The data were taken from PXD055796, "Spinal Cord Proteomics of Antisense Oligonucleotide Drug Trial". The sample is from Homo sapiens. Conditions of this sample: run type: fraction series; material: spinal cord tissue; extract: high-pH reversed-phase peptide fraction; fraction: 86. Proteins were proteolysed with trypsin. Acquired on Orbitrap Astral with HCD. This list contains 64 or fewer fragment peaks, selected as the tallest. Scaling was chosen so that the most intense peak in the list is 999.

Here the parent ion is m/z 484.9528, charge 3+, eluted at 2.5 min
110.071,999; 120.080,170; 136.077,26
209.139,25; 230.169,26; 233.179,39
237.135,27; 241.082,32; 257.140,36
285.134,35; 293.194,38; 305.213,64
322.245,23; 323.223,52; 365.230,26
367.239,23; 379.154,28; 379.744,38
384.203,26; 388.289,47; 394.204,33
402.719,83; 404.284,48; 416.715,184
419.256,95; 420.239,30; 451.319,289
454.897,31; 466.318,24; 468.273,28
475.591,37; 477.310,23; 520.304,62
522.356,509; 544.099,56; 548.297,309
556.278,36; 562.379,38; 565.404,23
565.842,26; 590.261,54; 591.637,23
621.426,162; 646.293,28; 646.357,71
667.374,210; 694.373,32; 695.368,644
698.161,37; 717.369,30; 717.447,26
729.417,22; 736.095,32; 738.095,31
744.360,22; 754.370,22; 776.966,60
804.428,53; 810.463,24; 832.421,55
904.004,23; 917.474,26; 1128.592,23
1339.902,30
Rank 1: (+304.21)-NEFHVAK(+304.21) (confidence 0.99)
Modifications: a TMTpro tag on the N-terminus and a TMTpro tag on K7 | Elemental formula: C54[13C]14H107N13[15N]4O17 | Calculated mass: 1451.8382 Da | Error: -1.1 ppm | Share of listed intensity explained: 73% | Backbone bonds with an ion: 6 of 6 | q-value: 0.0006 | Species: Homo sapiens
Explained peaks:
451.319	y1 +K(+304.21)
522.356	y2 +A
621.426	y3 +V
379.744	y4(2+) +H
419.256	b1 +(+304.21)-N
548.297	b2 +E
695.368	b3 +F
832.421	b4 +H
416.715	b4(2+)
520.304	a2
667.374	a3
804.428	a4
209.139	int HV-CO
237.135	int HV
257.140	int FH-CO
285.134	int FH
384.203	int FHV
110.071	H immonium
120.080	F immonium
305.213	intact tag